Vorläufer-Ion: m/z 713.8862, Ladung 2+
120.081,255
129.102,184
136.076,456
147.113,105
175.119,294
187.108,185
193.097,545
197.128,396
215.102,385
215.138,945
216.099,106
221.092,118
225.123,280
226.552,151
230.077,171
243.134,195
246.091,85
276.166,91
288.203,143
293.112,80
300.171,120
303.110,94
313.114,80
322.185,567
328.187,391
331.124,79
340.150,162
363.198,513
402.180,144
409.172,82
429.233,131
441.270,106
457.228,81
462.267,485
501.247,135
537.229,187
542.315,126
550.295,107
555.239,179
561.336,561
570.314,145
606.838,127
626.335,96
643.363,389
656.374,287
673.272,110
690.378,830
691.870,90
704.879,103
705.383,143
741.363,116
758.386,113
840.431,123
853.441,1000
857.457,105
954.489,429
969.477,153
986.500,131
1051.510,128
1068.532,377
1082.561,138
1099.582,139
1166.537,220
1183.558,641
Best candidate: DVILEVDTPGRGR (0.99)
Explained intensity: 30%
Backbone bonds with an ion: 9 of 12
Observed mass: 1425.758 Da
Specificity: one end was not made by the enzyme
Residues the ladder does not order: P9-G12
Peak identities:
120.081,255 [unassigned]
129.102,184 [unassigned]
136.076,456 [unassigned]
147.113,105 [unassigned]
175.119,294 [y1]
187.108,185 [a2]
193.097,545 [unassigned]
197.128,396 [unassigned]
215.102,385 [b2]
215.138,945 [unassigned]
216.099,106 [unassigned]
221.092,118 [unassigned]
225.123,280 [unassigned]
226.552,151 [unassigned]
230.077,171 [unassigned]
243.134,195 [unassigned]
246.091,85 [unassigned]
276.166,91 [unassigned]
288.203,143 [unassigned]
293.112,80 [unassigned]
300.171,120 [unassigned]
303.110,94 [unassigned]
313.114,80 [unassigned]
322.185,567 [y6++]
328.187,391 [b3]
331.124,79 [unassigned]
340.150,162 [unassigned]
363.198,513 [unassigned]
402.180,144 [unassigned]
409.172,82 [unassigned]
429.233,131 [y8++]
441.270,106 [b4]
457.228,81 [LEVD internal]
462.267,485 [unassigned]
501.247,135 [unassigned]
537.229,187 [unassigned]
542.315,126 [y5]
550.295,107 [y10++]
555.239,179 [unassigned]
561.336,561 [unassigned]
570.314,145 [b5]
606.838,127 [y11++]
626.335,96 [y6-NH3]
643.363,389 [y6]
656.374,287 [y12++]
673.272,110 [unassigned]
690.378,830 [unassigned]
691.870,90 [unassigned]
704.879,103 [parent-H2O++]
705.383,143 [parent-H2O++ 13C]
741.363,116 [y7-NH3]
758.386,113 [y7]
840.431,123 [y8-NH3]
853.441,1000 [unassigned]
857.457,105 [y8]
954.489,429 [unassigned]
969.477,153 [y9-NH3]
986.500,131 [y9]
1051.510,128 [unassigned]
1068.532,377 [unassigned]
1082.561,138 [y10-NH3]
1099.582,139 [y10]
1166.537,220 [unassigned]
1183.558,641 [unassigned]

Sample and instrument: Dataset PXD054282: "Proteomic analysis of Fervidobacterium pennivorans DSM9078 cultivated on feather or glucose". Origin (species): Fervidobacterium pennivorans DSM 9078. Enzyme used for proteolysis: trypsin. Acquired on Orbitrap Exploris 480.